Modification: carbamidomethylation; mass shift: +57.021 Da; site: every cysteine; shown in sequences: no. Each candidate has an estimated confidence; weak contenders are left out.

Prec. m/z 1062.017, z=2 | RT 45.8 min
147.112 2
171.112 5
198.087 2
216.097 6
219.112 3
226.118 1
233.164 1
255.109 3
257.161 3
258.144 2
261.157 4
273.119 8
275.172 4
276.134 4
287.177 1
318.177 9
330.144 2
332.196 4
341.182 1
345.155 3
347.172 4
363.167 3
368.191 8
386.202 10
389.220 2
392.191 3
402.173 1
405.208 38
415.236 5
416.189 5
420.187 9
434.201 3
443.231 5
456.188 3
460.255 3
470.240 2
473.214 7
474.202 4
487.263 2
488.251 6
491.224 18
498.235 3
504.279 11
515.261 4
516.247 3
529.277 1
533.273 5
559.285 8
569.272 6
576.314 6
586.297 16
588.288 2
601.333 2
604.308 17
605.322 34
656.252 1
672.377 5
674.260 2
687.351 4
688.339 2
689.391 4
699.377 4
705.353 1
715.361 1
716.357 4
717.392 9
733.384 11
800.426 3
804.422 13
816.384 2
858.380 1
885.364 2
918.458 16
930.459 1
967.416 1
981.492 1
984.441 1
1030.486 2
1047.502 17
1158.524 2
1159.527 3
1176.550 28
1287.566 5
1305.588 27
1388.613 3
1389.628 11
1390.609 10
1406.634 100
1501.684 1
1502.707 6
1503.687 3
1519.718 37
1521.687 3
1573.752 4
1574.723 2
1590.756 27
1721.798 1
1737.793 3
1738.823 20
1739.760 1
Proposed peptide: IGSQFAITEEENAQTVSGNK, probability 99%
Share of listed intensity explained: 75%
Cleavages seen: 18 of 19
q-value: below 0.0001
Protein match: Pyrroloquinoline quinone-dependent pyranose dehydrogenase beta-propeller domain-containing protein (SMACR_09305, A0A8S8ZWW0)
Measured neutral mass: 2122.019 Da
Residues whose order the peaks leave open: I1-G2
Peak identities:
- 147.112: y1
- 261.157: y2
- 318.177: y3
- 405.208: y4
- 504.279: y5
- 605.322: y6
- 733.384: y7
- 804.422: y8
- 918.458: y9
- 1047.502: y10
- 1176.550: y11
- 1305.588: y12
- 1406.634: y13
- 1519.718: y14
- 1590.756: y15
- 171.112: b2
- 258.144: b3
- 386.202: b4
- 533.273: b5
- 604.308: b6
- 717.392: b7
- 716.357: y7-NH3
- 1030.486: y10-NH3
- 1158.524: y11-H2O
- 1159.527: y11-NH3
- 1287.566: y12-H2O
- 1388.613: y13-H2O
- 1502.707: y14-NH3
- 368.191: b4-H2O
- 515.261: b5-H2O
- 516.247: b5-NH3
- 586.297: b6-H2O
- 699.377: b7-H2O
- 800.426: b8-H2O
- 930.459: b9-NH3
- 1501.684: b14-NH3
- 576.314: a6
- 198.087: internal-SQ-H2O
- 216.097: internal-SQ
- 219.112: internal-FA
- 255.109: internal-GSQ-H2O
- 273.119: internal-GSQ
- 276.134: internal-QF
- 332.196: internal-FAI
- 345.155: internal-SQF-H2O
- 347.172: internal-QFA
- 363.167: internal-SQF
- 420.187: internal-GSQF
- 434.201: internal-SQFA
- 460.255: internal-QFAI

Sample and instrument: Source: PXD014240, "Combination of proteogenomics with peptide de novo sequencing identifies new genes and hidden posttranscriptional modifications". Sampled organism(s): Sordaria macrospora. The protease here was trypsin.